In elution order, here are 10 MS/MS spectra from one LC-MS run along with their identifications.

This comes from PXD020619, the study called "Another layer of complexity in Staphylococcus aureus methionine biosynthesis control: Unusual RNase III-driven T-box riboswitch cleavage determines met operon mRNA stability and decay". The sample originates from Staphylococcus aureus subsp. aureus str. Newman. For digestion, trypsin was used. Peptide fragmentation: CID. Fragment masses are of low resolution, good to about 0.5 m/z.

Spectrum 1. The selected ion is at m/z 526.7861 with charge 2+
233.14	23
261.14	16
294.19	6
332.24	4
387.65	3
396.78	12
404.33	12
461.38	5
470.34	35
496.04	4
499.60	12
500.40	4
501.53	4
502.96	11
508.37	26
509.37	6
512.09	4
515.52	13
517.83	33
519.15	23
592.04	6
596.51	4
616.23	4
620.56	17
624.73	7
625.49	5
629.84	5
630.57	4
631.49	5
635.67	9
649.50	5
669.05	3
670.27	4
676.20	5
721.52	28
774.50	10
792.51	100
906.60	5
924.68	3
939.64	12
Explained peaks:
404.33  y(3) +KEK
620.56  y(5) +TD
721.52  y(6) +T
792.51  y(7) +A
396.78  y(7)++
939.64  y(8) +F
470.34  y(8)++
261.14  b(2) +IF
332.24  b(3) +A
649.50  b(6) +TTD
906.60  b(8) +KE
501.53  y(4)-H2O
774.50  y(7)-H2O
461.38  y(8)-H2O++
631.49  b(6)-H2O
233.14  a(2)
517.83  p-H2O++
Likeliest peptide: IFATTDKEK (99%)
Formula: C47H77N11O16
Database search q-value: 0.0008

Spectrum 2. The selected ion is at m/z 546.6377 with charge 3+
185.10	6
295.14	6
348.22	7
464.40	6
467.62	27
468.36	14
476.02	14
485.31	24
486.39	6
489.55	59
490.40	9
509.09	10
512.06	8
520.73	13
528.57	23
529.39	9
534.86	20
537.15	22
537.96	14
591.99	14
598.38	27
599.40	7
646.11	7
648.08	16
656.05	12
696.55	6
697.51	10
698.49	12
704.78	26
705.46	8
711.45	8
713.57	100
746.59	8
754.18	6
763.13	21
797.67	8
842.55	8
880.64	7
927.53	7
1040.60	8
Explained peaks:
348.22  y(3) +SNK
485.31  y(4) +H
711.45  y(6) +LI
591.99  y(11)++
656.05  y(12)++ +K
713.57  y(13)++ +D
476.02  y(13)+++
763.13  y(14)++ +V
509.09  y(14)+++
927.53  b(9)
464.40  b(9)++
646.11  b(12)++ +LIH
746.59  b(14)++ +SN
754.18  y(14)-H2O++
185.10  a(2)
520.73  y(9)++ or b(10)++
598.38  y(5) or b(6)
1040.60  y(9) or b(10)
486.39  y(4) iso1
Likeliest peptide: LVDKAAQSNLIHSNK (99%)
Formula: C70H120N22O23
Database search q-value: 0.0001

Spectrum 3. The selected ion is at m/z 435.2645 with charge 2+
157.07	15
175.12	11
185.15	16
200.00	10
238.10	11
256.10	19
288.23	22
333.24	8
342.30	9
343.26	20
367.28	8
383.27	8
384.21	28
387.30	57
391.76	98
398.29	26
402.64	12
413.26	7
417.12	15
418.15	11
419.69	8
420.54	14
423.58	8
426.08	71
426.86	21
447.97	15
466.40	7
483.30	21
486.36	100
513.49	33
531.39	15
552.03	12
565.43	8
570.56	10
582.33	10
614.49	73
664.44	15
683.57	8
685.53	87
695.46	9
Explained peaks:
175.12  y(1) +R
288.23  y(2) +L
387.30  y(3) +V
486.36  y(4) +V
614.49  y(5) +Q
685.53  y(6) +A
343.26  y(6)++
391.76  y(7)++ +P
185.15  b(2) +SP
256.10  b(3) +A
384.21  b(4) +Q
483.30  b(5) +V
582.33  b(6) +V
695.46  b(7) +L
238.10  b(3)-H2O
367.28  b(4)-NH3
466.40  b(5)-NH3
565.43  b(6)-NH3
157.07  a(2) or y(1)-H2O
426.08  p-H2O++
Likeliest peptide: SPAQVVLR (99%)
Formula: C38H68N12O11
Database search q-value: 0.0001

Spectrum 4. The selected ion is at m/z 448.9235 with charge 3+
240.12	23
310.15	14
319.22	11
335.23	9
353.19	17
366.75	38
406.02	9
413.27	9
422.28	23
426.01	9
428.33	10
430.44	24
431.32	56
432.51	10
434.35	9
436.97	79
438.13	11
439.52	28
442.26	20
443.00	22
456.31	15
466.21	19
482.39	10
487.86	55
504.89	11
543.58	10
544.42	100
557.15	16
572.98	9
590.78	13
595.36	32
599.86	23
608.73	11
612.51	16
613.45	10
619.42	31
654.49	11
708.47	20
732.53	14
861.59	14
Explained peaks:
319.22  y(3) +ATK
456.31  y(4) +H
619.42  y(5) +Y
310.15  y(5)++
732.53  y(6) +I
861.59  y(7) +E
431.32  y(7)++
487.86  y(8)++ +I
544.42  y(9)++ +I
608.73  y(10)++ +K
504.89  b(8)-H2O++
366.75  y(6)++ or b(9)+++
Likeliest peptide: EKIIEIYHATK (99%)
Formula: C62H101N15O18
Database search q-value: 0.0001

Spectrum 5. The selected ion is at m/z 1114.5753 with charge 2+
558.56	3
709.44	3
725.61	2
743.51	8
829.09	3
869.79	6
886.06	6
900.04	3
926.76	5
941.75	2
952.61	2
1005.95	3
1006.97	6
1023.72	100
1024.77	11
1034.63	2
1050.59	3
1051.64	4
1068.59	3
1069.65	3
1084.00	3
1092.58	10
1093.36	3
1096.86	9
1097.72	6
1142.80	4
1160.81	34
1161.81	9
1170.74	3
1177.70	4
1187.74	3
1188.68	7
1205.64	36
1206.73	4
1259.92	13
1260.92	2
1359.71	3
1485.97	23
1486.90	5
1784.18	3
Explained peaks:
558.56  y(5)
869.79  y(8) +PTL
926.76  y(9) +G
1023.72  y(10) +P
1160.81  y(11) +H
1259.92  y(12) +V
1485.97  y(14) +PE
829.09  y(16)++ +GN
886.06  y(17)++ +N
743.51  b(7)
1068.59  b(10) +PEV
1205.64  b(11) +H
1359.71  b(13) +PG
1784.18  b(17)
1142.80  y(11)-H2O
725.61  b(7)-H2O
952.61  b(9)-NH3
1050.59  b(10)-H2O
1051.64  b(10)-NH3
1187.74  b(11)-H2O
1188.68  b(11)-NH3
1177.70  a(11)
1024.77  y(10) iso1
1069.65  b(10) iso1
1161.81  y(11) iso1
1206.73  b(11) iso1
1260.92  y(12) iso1
1486.90  y(14) iso1
Likeliest peptide: TNLENGNPEVHPGPTLLNVGR (99%)
Formula: C95H154N30O32
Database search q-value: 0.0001

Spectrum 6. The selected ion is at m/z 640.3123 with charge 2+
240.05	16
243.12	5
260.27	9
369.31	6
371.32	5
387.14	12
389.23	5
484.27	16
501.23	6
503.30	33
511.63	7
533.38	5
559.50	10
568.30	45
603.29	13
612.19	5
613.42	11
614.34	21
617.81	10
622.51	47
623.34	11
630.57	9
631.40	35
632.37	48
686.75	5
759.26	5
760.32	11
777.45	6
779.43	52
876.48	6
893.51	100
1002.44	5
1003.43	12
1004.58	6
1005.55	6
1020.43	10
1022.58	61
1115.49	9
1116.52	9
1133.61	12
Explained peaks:
260.27  y(2) +LK
389.23  y(3) +E
503.30  y(4) +N
632.37  y(5) +E
779.43  y(6) +F
893.51  y(7) +N
1022.58  y(8) +E
568.30  y(9)++ +I
387.14  b(4)
501.23  b(5) +N
777.45  b(7) +FE
1020.43  b(9) +NE
1133.61  b(10) +L
243.12  y(2)-NH3
371.32  y(3)-H2O
614.34  y(5)-H2O
876.48  y(7)-NH3
559.50  y(9)-H2O++
240.05  b(3)-H2O
369.31  b(4)-H2O
484.27  b(5)-NH3
759.26  b(7)-H2O
760.32  b(7)-NH3
1002.44  b(9)-H2O
1003.43  b(9)-NH3
1115.49  b(10)-H2O
1116.52  b(10)-NH3
631.40  p-H2O++
Likeliest peptide: GSIENFENELK (99%)
Formula: C55H86N14O21
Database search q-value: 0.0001

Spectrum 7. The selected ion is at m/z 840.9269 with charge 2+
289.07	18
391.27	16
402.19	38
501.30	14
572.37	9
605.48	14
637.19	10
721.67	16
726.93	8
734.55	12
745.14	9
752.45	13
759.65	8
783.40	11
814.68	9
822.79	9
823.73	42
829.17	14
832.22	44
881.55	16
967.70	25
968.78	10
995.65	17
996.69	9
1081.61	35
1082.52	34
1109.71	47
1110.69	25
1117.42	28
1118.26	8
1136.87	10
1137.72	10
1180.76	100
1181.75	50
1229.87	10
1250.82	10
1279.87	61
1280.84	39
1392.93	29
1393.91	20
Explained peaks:
391.27  y(3) +IMK
605.48  y(5) +TI
734.55  y(6) +E
881.55  y(7) +F
995.65  y(8) +N
1109.71  y(9) +N
1180.76  y(10) +A
1279.87  y(11) +V
1392.93  y(12) +I
289.07  b(2) +C(cam)Q
402.19  b(3) +I
501.30  b(4) +V
572.37  b(5) +A
783.40  b(7)-NH3
832.22  p-H2O++
996.69  y(8) iso1
1110.69  y(9) iso1
1181.75  y(10) iso1
1280.84  y(11) iso1
1393.91  y(12) iso1
Likeliest peptide: C(cam)QIVANNFETIIMK (99%)
Formula: C73H121N19O22S2
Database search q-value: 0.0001

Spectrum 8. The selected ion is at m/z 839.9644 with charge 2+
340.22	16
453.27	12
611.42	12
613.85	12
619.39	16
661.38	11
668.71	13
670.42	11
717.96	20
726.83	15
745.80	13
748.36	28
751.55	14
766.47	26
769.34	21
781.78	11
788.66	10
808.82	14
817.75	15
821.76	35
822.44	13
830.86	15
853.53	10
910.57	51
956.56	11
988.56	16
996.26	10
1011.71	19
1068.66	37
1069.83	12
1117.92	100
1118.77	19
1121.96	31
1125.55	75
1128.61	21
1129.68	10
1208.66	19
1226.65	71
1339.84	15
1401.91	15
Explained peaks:
619.39  y(6)
766.47  y(7) +F
853.53  y(8) +S
910.57  y(9) +G
1011.71  y(10) +T
1068.66  y(11) +G
1125.55  y(12) +G
1226.65  y(13) +T
613.85  y(13)++
1339.84  y(14) +I
670.42  y(14)++
340.22  b(3) +ILL
453.27  b(4) +I
611.42  b(6) +TG
668.71  b(7) +G
769.34  b(8) +T
1117.92  b(12)
1401.91  b(15) +NAV
748.36  y(7)-H2O
1208.66  y(13)-H2O
751.55  b(8)-H2O
830.86  p-H2O++
1069.83  y(11) iso1
1118.77  b(12) iso1
Likeliest peptide: ILLITGGTGSFGNAVMK (99%)
Formula: C75H127N19O22S
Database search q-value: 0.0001

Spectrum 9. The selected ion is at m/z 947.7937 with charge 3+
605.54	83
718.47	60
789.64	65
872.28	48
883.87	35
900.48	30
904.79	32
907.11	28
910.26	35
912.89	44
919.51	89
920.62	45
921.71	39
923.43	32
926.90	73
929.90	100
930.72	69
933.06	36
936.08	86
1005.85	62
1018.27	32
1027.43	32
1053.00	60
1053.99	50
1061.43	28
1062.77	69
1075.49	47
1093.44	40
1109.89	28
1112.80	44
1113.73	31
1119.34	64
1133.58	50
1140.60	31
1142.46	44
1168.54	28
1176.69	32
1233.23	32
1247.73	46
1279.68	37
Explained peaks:
605.54  y(5)
718.47  y(6) +I
789.64  y(7) +A
1005.85  y(9) +SE
1133.58  y(11) +GA
1247.73  y(12) +N
1168.54  b(9)
883.87  b(15)++
1027.43  b(18)++ +ASE
1062.77  b(19)++ +A
1119.34  b(20)++ +I
1176.69  b(21)++ +D
Likeliest peptide: YHFSYDPEEIIVTNGASEAIDTTLR (90%)
Formula: C126H189N31O44
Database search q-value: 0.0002

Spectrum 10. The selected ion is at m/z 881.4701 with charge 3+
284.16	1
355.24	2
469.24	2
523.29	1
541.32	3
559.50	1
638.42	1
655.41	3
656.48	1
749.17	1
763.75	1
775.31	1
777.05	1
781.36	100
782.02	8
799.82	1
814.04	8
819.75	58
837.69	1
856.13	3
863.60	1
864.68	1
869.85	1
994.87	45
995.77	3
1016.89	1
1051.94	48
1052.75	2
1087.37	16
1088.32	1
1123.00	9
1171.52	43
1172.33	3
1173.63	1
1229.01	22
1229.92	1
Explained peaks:
994.87  y(19)++
1051.94  y(20)++ +N
1087.37  y(21)++ +A
1123.00  y(22)++ +A
1171.52  y(23)++ +P
781.36  y(23)+++
1229.01  y(24)++ +D
819.75  y(24)+++
541.32  b(6)
655.41  b(7) +N
656.48  b(7) iso1
Likeliest peptide: SVDPAANPYMALAAILEAGLDGIKNK (90%)
Formula: C117H192N30O37S
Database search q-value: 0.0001